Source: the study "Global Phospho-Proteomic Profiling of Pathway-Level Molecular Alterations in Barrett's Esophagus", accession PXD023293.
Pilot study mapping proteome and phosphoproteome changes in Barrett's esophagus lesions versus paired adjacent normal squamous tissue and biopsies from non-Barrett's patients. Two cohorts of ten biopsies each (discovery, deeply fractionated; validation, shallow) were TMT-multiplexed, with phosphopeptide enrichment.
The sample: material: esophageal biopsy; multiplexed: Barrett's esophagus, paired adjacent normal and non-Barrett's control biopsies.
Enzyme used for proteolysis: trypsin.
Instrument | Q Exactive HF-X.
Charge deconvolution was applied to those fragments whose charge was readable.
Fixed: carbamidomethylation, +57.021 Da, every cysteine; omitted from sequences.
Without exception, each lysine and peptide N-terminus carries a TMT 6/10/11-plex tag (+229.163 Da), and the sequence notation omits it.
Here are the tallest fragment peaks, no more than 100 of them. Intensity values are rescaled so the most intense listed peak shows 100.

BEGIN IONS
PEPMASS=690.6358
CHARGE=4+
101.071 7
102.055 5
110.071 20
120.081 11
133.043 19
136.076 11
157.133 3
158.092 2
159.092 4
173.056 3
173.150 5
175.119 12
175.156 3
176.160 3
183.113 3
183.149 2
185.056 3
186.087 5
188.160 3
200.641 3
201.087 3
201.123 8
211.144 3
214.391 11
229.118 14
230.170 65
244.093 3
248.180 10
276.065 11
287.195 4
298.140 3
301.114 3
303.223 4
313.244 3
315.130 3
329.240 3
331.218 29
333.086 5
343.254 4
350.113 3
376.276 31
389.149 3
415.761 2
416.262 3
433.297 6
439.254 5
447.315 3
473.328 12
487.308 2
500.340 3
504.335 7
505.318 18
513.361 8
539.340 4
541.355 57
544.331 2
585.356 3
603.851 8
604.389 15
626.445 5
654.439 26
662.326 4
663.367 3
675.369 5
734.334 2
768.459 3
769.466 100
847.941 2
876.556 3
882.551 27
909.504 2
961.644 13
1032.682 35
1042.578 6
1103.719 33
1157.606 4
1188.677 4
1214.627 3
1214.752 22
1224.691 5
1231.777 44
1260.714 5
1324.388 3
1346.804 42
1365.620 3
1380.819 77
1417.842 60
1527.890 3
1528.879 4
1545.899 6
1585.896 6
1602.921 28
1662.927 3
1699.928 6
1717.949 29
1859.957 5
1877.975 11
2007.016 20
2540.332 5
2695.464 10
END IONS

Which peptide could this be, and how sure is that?
1. TPLIDLCDGQADQAAKVEK - very strong

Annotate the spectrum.
imm(Q) 101.071; imm(E) 102.055; imm(C(cam)) 133.043; GQ-CO internal 158.092; DG internal 173.056; PL-CO internal 183.149; GQ internal 186.087; ID-CO internal 201.123; PL internal 211.144; ID internal 229.118; tag ion 230.170; DQ internal 244.093; CD internal 276.065; DGQ internal 301.114; a1 303.223; QAD internal 315.130; b1 331.218; CDG internal 333.086; y1 376.276; DLC internal 389.149; PLID internal 439.254; y2-H2O 487.308; AAK internal 500.340; y2 505.318; a3 513.361; b3 541.355; y3 604.389; a4 626.445; b4 654.439; b5 769.466; b6 882.551; y4 961.644; y5 1032.682; b7 1042.578; y6 1103.719; b8 1157.606; b9 1214.627; y7-NH3 1214.752; y7 1231.777; y8 1346.804; y9 1417.842; y10-H2O 1527.890; y10-NH3 1528.879; y10 1545.899; y11-NH3 1585.896; y11 1602.921; y12-H2O 1699.928; y12 1717.949; y13-H2O 1859.957; y13 1877.975

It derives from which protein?
Constitutive coactivator of PPAR-gamma-like protein 1 (FAM120A, Q9NZB2), residues 819 to 837.

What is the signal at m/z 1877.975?
That's y13 at m/z 1877.975, in other words the last 13 residues (CDGQADQAAKVEK), charge 1+.

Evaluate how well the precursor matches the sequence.
The deviation from the calculated m/z of 690.6359 is -0.1 ppm.

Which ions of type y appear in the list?
y1, y2, y3, y4, y5, y6, y7, y8, y9, y10, y11, y12 and y13.